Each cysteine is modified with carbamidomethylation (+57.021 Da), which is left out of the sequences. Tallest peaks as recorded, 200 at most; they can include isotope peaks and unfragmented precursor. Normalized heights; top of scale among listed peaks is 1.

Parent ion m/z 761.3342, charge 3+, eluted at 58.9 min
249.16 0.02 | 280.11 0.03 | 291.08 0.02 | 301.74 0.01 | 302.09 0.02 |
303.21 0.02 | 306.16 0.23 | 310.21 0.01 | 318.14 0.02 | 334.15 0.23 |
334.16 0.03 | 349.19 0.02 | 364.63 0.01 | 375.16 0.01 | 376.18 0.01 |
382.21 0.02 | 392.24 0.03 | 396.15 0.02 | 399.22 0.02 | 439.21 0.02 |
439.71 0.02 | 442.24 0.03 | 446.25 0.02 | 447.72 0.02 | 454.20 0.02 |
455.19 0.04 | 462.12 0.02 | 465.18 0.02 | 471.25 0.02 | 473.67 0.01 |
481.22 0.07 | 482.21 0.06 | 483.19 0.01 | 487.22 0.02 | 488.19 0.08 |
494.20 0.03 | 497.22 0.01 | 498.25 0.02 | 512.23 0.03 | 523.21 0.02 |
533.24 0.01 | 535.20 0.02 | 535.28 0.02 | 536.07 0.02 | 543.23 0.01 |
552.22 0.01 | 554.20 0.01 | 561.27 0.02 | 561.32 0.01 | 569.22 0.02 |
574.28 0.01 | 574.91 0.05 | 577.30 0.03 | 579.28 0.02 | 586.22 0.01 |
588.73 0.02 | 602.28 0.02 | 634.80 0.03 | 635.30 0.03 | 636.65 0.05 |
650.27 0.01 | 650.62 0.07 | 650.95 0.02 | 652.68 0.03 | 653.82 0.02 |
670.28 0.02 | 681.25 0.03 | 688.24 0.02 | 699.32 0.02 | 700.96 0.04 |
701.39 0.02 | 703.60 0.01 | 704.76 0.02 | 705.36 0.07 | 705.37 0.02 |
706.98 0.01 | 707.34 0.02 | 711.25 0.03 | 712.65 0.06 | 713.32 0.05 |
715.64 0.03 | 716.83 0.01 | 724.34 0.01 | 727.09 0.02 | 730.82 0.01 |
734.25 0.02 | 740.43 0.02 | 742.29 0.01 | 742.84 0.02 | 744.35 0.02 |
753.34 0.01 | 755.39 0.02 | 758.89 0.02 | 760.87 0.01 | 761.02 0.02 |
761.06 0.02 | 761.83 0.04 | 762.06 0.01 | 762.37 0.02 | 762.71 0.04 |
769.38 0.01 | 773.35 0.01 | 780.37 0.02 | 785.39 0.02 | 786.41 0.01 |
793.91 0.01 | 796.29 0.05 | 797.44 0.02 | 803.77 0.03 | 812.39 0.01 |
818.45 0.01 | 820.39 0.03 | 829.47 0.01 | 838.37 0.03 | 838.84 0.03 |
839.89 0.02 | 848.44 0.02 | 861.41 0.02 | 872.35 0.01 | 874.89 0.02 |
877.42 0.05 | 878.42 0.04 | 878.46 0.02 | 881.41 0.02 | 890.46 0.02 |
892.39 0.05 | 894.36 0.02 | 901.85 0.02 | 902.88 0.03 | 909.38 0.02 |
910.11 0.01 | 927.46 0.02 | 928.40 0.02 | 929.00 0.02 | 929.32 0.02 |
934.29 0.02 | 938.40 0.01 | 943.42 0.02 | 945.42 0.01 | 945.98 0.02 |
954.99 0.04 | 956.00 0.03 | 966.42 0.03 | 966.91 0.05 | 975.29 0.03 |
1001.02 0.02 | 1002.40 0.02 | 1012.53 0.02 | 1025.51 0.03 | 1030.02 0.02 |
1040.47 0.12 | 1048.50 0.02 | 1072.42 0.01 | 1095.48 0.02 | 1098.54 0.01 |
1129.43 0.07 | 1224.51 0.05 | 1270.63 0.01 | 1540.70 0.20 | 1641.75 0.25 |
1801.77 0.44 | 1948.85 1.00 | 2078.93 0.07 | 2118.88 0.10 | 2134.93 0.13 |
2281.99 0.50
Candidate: FWFCTGSQDLYGDECLRK (prob. 99%)
Mass error: -5.5 ppm | Backbone bonds with an ion: 12 of 17 | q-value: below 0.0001 | Observed mass: 2280.981 Da | Residues whose order the peaks leave open: G6-Q8, E14-L16, R17-K18
Matched peaks:
303.21 y2
306.16 a2
334.16 b2
439.21 y7(2+)
462.12 GDEC internal
481.22 b3
512.23 y8-NH3(2+)
577.30 y9(2+)
634.80 y10(2+)
635.30 y10(2+) M+1
705.37 y5
742.29 b5
812.39 y14-H2O(2+)
820.39 y6
877.42 y7
878.42 y7 M+1
892.39 y15-H2O(2+)
966.42 y16-NH3(2+)
1040.47 y8
1129.43 b9
1224.51 b10-H2O
1540.70 y13
1641.75 y14
1801.77 y15
1948.85 y16
2118.88 b17-NH3
2134.93 y17
2281.99 precursor

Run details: Proteins were proteolysed with trypsin.